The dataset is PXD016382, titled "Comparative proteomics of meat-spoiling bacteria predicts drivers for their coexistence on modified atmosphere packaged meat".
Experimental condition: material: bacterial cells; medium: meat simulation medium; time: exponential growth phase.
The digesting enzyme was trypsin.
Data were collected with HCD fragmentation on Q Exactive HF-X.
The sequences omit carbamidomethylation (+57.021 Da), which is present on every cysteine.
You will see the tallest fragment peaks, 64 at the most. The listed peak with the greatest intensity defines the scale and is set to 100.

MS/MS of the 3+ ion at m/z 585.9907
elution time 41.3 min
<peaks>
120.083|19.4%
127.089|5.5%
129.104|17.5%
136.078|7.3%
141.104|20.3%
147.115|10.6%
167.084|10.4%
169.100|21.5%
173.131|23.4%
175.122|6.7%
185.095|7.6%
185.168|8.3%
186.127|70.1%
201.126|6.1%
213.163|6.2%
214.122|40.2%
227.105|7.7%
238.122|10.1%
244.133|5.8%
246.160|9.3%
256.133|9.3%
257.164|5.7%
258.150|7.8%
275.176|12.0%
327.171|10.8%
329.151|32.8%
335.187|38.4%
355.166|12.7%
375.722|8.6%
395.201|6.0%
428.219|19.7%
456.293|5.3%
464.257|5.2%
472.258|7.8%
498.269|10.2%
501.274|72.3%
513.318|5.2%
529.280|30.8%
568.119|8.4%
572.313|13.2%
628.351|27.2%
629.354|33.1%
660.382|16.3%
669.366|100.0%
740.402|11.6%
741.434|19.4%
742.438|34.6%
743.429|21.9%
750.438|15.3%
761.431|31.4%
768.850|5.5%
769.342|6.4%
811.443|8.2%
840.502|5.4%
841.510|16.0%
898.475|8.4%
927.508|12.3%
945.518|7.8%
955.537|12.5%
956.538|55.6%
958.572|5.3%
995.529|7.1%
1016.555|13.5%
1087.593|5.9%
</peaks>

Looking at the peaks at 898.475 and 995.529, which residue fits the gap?
Observed difference: 97.054. Matching residue: proline (P). Residue mass: 97.053.

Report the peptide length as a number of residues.
A total of 17 residues.

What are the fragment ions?
120.083: immonium F; 129.104: y1-18; 147.115: y1; 227.105: b2-17; 238.122: internal PSA-18; 244.133: b2; 256.133: internal PSA; 257.164: y2-18; 258.150: y2-17; 275.176: y2; 327.171: internal PSAA; 335.187: y6^2+; 355.166: internal PEQ; 395.201: internal PAPE; 456.293: b4; 464.257: b9-18^2+; 498.269: y10^2+; 501.274: y4; 572.313: y5; 628.351: b13^2+; 660.382: b6; 669.366: y6; 740.402: y7; 761.431: b7; 811.443: y8; 898.475: y9; 927.508: b9-18; 945.518: b9; 995.529: y10; 1016.555: b10; 1087.593: b11

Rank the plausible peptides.
KDVLGFTPSAAPAPEQK, secure
Probable co-eluting peptide: NVDVIVGPEAR, charge 2, m/z 584.83; its peaks: 175.122: y1; 214.122: b2; 246.160: y2; 329.151: b3; 428.219: b4; 472.258: y4; 529.280: y5; 741.434: y7; 840.502: y8; 955.537: y9